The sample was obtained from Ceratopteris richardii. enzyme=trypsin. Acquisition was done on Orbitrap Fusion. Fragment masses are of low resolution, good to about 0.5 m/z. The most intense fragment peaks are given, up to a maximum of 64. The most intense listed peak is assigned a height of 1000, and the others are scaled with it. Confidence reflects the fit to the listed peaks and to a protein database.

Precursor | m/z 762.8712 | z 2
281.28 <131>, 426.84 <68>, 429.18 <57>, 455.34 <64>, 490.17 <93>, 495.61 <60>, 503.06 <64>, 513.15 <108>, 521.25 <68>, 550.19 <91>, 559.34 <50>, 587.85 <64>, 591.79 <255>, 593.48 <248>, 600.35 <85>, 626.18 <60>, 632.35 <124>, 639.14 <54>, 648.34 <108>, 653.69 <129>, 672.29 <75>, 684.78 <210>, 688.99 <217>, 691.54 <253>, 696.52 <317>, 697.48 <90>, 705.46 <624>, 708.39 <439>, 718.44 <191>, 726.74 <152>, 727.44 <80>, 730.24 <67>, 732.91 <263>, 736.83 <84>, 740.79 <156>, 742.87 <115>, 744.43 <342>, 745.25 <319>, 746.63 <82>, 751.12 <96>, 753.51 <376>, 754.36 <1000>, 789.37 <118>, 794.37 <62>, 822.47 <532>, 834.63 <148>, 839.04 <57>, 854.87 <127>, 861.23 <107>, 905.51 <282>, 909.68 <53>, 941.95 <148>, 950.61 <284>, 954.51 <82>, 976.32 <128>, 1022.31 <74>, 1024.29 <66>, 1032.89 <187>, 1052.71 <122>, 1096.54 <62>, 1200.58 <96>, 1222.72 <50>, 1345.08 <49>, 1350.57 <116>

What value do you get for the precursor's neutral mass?
Neutral mass: 1523.728 Da; formula: (m/z − 1.00728) × 2.

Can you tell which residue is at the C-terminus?
R = arginine.

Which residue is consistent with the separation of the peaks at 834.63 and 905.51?
The gap is 70.88, which matches alanine (A), residue mass 71.04.

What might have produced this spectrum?
DPIFFAHHGNVDR (confidence 99%)

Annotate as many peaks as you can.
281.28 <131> [?], 426.84 <68> [?], 429.18 <57> [?], 455.34 <64> [b4-H2O], 490.17 <93> [?], 495.61 <60> [?], 503.06 <64> [?], 513.15 <108> [?], 521.25 <68> [?], 550.19 <91> [?], 559.34 <50> [?], 587.85 <64> [?], 591.79 <255> [?], 593.48 <248> [?], 600.35 <85> [y10 2+], 626.18 <60> [?], 632.35 <124> [?], 639.14 <54> [?], 648.34 <108> [?], 653.69 <129> [?], 672.29 <75> [?], 684.78 <210> [?], 688.99 <217> [?], 691.54 <253> [b6], 696.52 <317> [y12-H2O 2+], 697.48 <90> [?], 705.46 <624> [y12 2+], 708.39 <439> [?], 718.44 <191> [?], 726.74 <152> [?], 727.44 <80> [?], 730.24 <67> [?], 732.91 <263> [?], 736.83 <84> [?], 740.79 <156> [?], 742.87 <115> [?], 744.43 <342> [?], 745.25 <319> [?], 746.63 <82> [?], 751.12 <96> [?], 753.51 <376> [?], 754.36 <1000> [p-H2O 2+], 789.37 <118> [?], 794.37 <62> [?], 822.47 <532> [?], 834.63 <148> [y7], 839.04 <57> [?], 854.87 <127> [?], 861.23 <107> [?], 905.51 <282> [y8], 909.68 <53> [?], 941.95 <148> [?], 950.61 <284> [?], 954.51 <82> [?], 976.32 <128> [?], 1022.31 <74> [?], 1024.29 <66> [?], 1032.89 <187> [?], 1052.71 <122> [y9], 1096.54 <62> [?], 1200.58 <96> [?], 1222.72 <50> [?], 1345.08 <49> [?], 1350.57 <116> [b12]